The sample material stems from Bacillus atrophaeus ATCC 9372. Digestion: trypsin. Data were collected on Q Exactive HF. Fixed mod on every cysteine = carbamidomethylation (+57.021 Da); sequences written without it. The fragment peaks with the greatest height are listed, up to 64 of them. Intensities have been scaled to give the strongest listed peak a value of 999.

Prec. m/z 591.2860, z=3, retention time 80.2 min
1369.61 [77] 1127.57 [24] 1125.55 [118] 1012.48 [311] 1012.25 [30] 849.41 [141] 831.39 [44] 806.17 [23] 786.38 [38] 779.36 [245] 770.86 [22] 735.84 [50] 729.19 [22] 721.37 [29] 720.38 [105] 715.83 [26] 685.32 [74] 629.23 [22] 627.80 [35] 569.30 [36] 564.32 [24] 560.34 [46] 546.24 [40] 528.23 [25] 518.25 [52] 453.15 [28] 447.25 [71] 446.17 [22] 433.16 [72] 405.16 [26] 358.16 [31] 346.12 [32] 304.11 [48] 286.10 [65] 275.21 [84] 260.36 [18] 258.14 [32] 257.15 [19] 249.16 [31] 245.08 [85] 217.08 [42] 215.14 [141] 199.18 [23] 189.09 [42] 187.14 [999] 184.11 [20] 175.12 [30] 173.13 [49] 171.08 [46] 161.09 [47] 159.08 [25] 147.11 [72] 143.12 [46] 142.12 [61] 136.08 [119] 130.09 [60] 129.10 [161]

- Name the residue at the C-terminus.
  K, that is, lysine.

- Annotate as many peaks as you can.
  147.11: y1
275.21: y2
447.25: y4
560.34: y5
720.38: y6
849.41: y7
1012.48: y8
1125.55: y9
627.80: y10++
1369.61: y11
685.32: y11++
735.84: y12++
779.36: y13++
215.14: b2
518.25: b5
129.10: y1-H2O
130.09: y1-NH3
831.39: y7-H2O
187.14: a2
161.09: internal ST-CO
171.08: internal ST-H2O
189.09: internal ST
217.08: internal TD
245.08: internal DE
286.10: internal STD-H2O
304.11: internal STD
346.12: internal TDE
358.16: internal DEL
433.16: internal STDE
446.17: internal CLGD
453.15: internal YEC
136.08: immonium Y

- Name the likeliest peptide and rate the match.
  1) TISTDELYECLGDKK: 0.99

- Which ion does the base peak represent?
  m/z 187.14 = a2; the first 2 residues (TI), charge 1+, minus CO.

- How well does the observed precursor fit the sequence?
  m/z calculated: 591.2855. Resulting error: +0.9 ppm.